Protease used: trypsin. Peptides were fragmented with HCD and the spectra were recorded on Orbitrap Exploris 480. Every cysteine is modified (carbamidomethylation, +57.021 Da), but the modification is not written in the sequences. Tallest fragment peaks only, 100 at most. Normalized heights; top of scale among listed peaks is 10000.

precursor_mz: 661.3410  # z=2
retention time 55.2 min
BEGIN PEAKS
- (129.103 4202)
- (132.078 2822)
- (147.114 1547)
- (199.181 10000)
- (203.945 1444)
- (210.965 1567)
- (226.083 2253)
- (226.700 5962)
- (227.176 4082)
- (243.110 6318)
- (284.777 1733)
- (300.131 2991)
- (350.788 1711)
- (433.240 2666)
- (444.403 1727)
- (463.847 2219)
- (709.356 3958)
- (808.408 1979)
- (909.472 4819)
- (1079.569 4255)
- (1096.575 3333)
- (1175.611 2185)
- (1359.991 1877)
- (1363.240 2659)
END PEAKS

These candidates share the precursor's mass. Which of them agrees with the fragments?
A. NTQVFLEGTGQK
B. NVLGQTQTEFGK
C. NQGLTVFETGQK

Selected: C, NQGLTVFETGQK. Matching b and y ions: 2 for A, 2 for B and 8 for C.

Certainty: 99%
Matched peaks:
ion	m/z
b_2	243.11
y_8	909.47
y_10	1079.57
y_1-H2O	129.10
y_6	709.36
b_3	300.13
y_4	433.24
b_2-NH3	226.08
y_7	808.41
y_1	147.11